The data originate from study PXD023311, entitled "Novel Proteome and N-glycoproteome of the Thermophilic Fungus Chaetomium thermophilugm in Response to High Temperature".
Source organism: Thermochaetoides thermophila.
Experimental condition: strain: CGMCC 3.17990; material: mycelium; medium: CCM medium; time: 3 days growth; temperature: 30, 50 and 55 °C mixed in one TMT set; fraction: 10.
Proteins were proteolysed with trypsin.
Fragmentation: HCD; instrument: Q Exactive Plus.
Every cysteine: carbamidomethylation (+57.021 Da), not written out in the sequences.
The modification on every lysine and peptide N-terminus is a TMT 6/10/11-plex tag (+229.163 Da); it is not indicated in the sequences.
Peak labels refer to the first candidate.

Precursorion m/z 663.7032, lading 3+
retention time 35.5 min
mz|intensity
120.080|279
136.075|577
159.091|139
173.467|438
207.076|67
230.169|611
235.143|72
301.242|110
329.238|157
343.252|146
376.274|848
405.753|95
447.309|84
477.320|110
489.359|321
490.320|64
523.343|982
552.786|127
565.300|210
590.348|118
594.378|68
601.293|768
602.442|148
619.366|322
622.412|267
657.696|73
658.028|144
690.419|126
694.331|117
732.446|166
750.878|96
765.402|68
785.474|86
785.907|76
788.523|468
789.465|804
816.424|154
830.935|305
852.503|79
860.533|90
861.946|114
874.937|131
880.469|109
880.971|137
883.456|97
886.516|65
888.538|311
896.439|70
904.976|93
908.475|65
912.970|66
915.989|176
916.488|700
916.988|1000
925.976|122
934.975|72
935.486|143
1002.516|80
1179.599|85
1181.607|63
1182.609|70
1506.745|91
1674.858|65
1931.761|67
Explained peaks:
376.274  y1+ +K
489.359  y2+ +L
602.442  y3+ +L
788.523  y4+ +W
830.935  y12++
329.238  b1+ +V
590.348  b3+ +FN
301.242  a1+
657.696  precursor-H2O+++
658.028  precursor-NH3+++
120.080  imm. F
159.091  imm. W
230.169  cleaved tag
Best match: VFNVFGGNDWLLK with a sodium ion in place of a proton (+21.982 Da); the site is not settled (90%)
Protein match: Large ribosomal subunit protein mL50 (CTHT_0044990, G0S991) | Protein positions: 209-221 | Protein's organism: Chaetomium thermophilum | Measured neutral mass: 1988.088 Da